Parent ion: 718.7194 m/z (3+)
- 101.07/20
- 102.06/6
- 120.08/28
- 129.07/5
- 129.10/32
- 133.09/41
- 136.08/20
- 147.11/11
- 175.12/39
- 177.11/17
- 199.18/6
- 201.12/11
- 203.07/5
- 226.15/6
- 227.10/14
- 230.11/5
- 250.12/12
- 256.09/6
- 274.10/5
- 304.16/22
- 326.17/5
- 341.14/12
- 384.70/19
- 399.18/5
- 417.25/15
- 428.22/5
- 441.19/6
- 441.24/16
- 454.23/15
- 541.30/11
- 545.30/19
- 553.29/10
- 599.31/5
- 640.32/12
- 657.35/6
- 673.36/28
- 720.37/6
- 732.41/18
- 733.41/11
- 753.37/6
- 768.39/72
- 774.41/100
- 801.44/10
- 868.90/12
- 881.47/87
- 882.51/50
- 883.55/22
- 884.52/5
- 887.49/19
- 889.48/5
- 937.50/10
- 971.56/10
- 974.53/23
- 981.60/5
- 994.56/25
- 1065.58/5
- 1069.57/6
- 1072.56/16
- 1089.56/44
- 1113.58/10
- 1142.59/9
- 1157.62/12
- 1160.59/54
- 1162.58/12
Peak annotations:
mz,ion
175.12,y1
304.16,y2
417.25,y3
545.30,y4
673.36,y5
774.41,y6
887.49,y7
974.53,y8
1089.56,y9
1160.59,y10
226.15,b2
640.32,b6
768.39,b7
384.70,b7^2
881.47,b8
441.24,b8^2
994.56,b9
1142.59,y10-18
201.12,internal-SI
203.07,internal-DS
227.10,internal-PE
230.11,internal-TQ
256.09,internal-ADS-18
274.10,internal-ADS
326.17,internal-PEV
428.22,internal-DAQL
101.07,immonium Q
102.06,immonium E
Peptide: KPEVDAQLIADSITQQLER, secure
Precursor error: +1.7 ppm | Intensity explained: 59% | Residues whose order the peaks leave open: K1-P2, E3-A6

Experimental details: The peptides come from proteins digested with trypsin. The peptide ions were fragmented by HCD; the mass spectrometer was Q Exactive HF.